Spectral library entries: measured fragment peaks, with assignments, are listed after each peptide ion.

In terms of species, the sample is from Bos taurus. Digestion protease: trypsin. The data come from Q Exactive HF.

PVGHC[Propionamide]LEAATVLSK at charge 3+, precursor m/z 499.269
110.071	33	H immonium
120.081	15	?
129.102	65	y1-H2O
130.032	9	?
130.086	31	y1-NH3
136.075	100	?
143.118	37	?
147.058	21	?
147.112	49	y1
167.092	13	internal-GH-CO
169.133	55	a2
171.113	11	?
173.128	16	internal-TV-CO
175.118	16	?
185.164	9	?
187.107	18	?
195.088	20	internal-GH
197.128	13	b2
201.123	15	internal-TV
212.961	11	?
219.115	12	?
230.618	17	?
234.144	51	y2
235.144	32	?
253.093	22	?
254.149	13	b3
269.133	52	?
273.164	12	?
283.131	47	b5^2
287.161	24	?
294.156	16	internal-VGH
325.185	10	?
325.675	66	?
339.671	15	b6^2
347.228	47	y3
352.159	28	?
363.212	11	a4
369.134	10	internal-GHC[Propionamide]
390.195	13	?
391.207	26	b4
404.193	47	b7^2
439.715	26	b8^2
446.294	20	y4
454.229	12	?
460.228	13	?
475.232	10	b9^2
516.748	29	b10-H2O^2
547.346	33	y5
565.254	29	b5
587.311	9	?
611.257	11	?
618.376	41	y6
621.828	10	y11^2
650.337	17	y12^2
689.416	49	y7
699.873	13	y13^2
784.453	9	?
800.445	11	y8-H2O
807.374	11	b7
818.467	34	y8
828.367	26	?
931.539	10	y9
1032.494	9	b10-H2O
1105.591	13	y10
Confidence: 99%